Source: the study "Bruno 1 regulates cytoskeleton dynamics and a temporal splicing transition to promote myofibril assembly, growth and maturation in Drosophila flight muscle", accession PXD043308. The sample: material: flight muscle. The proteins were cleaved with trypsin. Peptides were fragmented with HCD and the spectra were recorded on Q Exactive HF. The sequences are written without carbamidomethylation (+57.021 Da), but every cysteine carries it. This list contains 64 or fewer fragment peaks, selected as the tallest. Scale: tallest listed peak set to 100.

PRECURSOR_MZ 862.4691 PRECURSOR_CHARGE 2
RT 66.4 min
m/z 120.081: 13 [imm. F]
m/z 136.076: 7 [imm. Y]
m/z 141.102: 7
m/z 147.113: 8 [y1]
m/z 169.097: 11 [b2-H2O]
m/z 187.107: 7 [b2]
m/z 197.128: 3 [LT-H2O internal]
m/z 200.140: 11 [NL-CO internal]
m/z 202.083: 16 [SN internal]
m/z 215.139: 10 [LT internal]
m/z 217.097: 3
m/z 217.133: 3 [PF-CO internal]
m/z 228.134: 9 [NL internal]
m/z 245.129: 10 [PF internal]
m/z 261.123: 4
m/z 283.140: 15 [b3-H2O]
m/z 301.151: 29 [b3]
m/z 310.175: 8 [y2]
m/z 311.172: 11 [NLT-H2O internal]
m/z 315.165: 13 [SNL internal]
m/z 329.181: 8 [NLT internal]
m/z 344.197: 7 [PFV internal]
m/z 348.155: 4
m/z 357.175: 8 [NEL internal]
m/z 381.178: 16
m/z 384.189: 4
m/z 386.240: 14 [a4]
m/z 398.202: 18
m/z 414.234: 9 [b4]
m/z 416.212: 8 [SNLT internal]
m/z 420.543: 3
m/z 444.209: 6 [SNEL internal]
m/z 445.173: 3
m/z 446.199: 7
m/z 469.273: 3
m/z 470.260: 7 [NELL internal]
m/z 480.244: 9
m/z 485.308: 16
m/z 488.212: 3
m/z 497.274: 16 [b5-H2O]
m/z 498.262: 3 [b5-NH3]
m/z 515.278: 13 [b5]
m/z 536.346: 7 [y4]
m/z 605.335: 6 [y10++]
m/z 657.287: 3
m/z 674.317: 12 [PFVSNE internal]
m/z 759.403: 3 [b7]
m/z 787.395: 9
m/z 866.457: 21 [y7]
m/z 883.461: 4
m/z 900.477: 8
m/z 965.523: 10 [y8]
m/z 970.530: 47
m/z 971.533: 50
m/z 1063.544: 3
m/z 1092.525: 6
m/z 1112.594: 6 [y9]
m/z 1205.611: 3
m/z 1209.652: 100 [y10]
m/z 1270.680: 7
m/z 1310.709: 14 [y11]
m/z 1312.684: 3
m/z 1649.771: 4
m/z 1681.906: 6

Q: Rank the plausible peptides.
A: VSNLTPFVSNELLYK (almost certain)